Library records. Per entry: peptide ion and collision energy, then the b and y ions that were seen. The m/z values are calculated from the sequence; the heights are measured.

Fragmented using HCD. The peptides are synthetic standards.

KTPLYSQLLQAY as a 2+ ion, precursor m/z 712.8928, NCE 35
mass=182.081;height=1000 y1
mass=230.150;height=136 b2
mass=253.118;height=501 y2
mass=345.695;height=18 b6(2+)
mass=381.177;height=94 y3
mass=409.724;height=63 b7(2+)
mass=440.287;height=84 b4
mass=466.266;height=124 b8(2+)
mass=494.261;height=19 y4
mass=522.808;height=28 b9(2+)
mass=586.837;height=24 b10(2+)
mass=603.350;height=120 b5
mass=622.356;height=29 b11(2+)
mass=690.382;height=59 b6
mass=818.441;height=429 b7
mass=931.525;height=640 b8
mass=1044.609;height=332 b9
mass=1172.667;height=115 b10
mass=1243.704;height=23 b11

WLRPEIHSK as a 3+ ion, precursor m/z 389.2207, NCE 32
mass=147.113;height=279 y1
mass=186.106;height=61 y3(2+)
mass=234.145;height=714 y2
mass=242.648;height=33 y4(2+)
mass=300.171;height=12 b2
mass=355.695;height=56 y6(2+)
mass=371.204;height=262 y3
mass=433.746;height=130 y7(2+)
mass=456.272;height=22 b3
mass=484.288;height=83 y4
mass=490.288;height=1000 y8(2+)
mass=510.275;height=50 b8(2+)
mass=613.330;height=57 y5
mass=682.367;height=182 b5
mass=710.383;height=207 y6
mass=795.451;height=65 b6

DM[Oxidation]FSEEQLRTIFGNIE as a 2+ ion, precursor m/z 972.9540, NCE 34
mass=148.060;height=120 y1
mass=261.145;height=384 y2
mass=263.070;height=1000 b2
mass=375.187;height=25 y3
mass=410.138;height=276 b3
mass=497.170;height=62 b4
mass=576.753;height=49 b9(2+)
mass=579.277;height=109 y5
mass=626.213;height=34 b5
mass=627.277;height=112 b10(2+)
mass=683.819;height=27 b11(2+)
mass=755.255;height=49 b6
mass=785.864;height=32 b13(2+)
mass=883.314;height=28 b7
mass=899.427;height=32 b15(2+)
mass=949.510;height=201 y8
mass=1062.594;height=104 y9
mass=1152.499;height=65 b9
mass=1190.653;height=75 y10
mass=1253.547;height=57 b10
mass=1319.695;height=101 y11
mass=1366.631;height=108 b11
mass=1448.738;height=31 y12
mass=1535.770;height=42 y13

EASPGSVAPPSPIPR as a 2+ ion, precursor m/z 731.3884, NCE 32
mass=175.119;height=9 y1
mass=201.087;height=43 b2
mass=272.172;height=59 y2
mass=288.119;height=22 b3
mass=382.227;height=109 y7(2+)
mass=385.172;height=2 b4
mass=417.745;height=5 y8(2+)
mass=442.193;height=6 b5
mass=482.309;height=42 y4
mass=529.225;height=12 b6
mass=569.341;height=15 y5
mass=587.833;height=107 y12(2+)
mass=628.294;height=22 b7
mass=631.349;height=17 y13(2+)
mass=666.393;height=85 y6
mass=699.331;height=22 b8
mass=763.446;height=1000 y7
mass=796.384;height=1 b9
mass=834.483;height=412 y8
mass=933.552;height=99 y9
mass=1020.584;height=58 y10
mass=1077.605;height=64 y11
mass=1174.658;height=97 y12
mass=1190.605;height=2 b13
mass=1261.690;height=11 y13